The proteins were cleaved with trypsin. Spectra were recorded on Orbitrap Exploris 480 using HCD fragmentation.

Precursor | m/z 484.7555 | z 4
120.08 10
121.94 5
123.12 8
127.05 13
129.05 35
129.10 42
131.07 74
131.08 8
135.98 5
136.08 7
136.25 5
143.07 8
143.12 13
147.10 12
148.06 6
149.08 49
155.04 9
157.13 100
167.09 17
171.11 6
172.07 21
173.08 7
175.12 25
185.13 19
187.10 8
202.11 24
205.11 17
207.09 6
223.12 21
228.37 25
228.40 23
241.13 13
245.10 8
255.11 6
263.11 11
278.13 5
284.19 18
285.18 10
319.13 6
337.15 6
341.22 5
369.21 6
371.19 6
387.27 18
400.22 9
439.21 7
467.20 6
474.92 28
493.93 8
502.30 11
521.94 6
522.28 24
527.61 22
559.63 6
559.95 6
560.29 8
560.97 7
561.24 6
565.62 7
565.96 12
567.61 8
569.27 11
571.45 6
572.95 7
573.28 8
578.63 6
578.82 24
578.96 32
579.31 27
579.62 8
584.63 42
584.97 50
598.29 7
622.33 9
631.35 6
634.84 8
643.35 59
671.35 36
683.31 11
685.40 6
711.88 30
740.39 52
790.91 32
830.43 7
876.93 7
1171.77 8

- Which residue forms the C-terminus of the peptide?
  That is arginine (R).

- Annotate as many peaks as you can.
  y1 175.12; y3 387.27; y4 502.30; y5 631.35; y7 830.43; y9^2 522.28; y10^2 578.82; y11^2 643.35; y12^2 711.88; y12^3 474.92; y13^2 740.39; y13^3 493.93; y14^2 790.91; y14^3 527.61; y15^3 565.62; y16^3 584.63; y17^3 622.33; b2 185.13; y11-17^2 634.84; a2 157.13; y15^3+i 565.96; y16^3+i 584.97

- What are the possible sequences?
  ALGNTGHEIGRQAEDVIR
Conf.: confident

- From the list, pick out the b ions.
  b2.

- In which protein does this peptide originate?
  Dermokine (DMKN, Q6E0U4, Homo sapiens), residues 105 to 122.